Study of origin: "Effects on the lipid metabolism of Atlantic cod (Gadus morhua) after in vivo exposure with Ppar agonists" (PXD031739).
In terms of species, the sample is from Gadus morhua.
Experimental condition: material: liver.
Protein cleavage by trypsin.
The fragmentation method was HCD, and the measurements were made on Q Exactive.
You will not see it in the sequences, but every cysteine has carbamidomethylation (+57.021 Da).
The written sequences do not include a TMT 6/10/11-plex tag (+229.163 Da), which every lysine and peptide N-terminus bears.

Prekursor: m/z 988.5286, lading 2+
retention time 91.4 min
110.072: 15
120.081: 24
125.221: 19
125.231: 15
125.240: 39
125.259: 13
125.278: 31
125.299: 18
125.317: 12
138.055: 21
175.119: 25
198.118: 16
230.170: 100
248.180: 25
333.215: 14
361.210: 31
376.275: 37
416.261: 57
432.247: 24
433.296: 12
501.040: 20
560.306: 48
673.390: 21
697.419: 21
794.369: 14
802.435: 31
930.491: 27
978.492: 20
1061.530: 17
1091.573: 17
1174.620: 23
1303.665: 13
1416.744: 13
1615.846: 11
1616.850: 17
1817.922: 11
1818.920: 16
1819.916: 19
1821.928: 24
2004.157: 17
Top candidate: MAQLEQMLSALDQLR (0.99)
Chemical formula: C81[13C]4H147N22[15N]O26S2; Theoretical neutral mass: 1975.0434 Da; Error: -0.4 ppm; Cleavages seen: 10 of 14; Taxon: Gadus morhua; Measured neutral mass: 1975.043 Da; Residues the ladder does not order: S9-D12, Q13-L14
Explained peaks: 175.119: y1, 230.170: tag ion, 333.215: a1, 361.210: b1, 416.261: y3, 432.247: b2, 560.306: b3, 673.390: b4, 802.435: b5, 930.491: b6, 1061.530: b7, 1174.620: b8, 1303.665: y11, 1416.744: y12, 1615.846: y14, 1616.850: y14 13C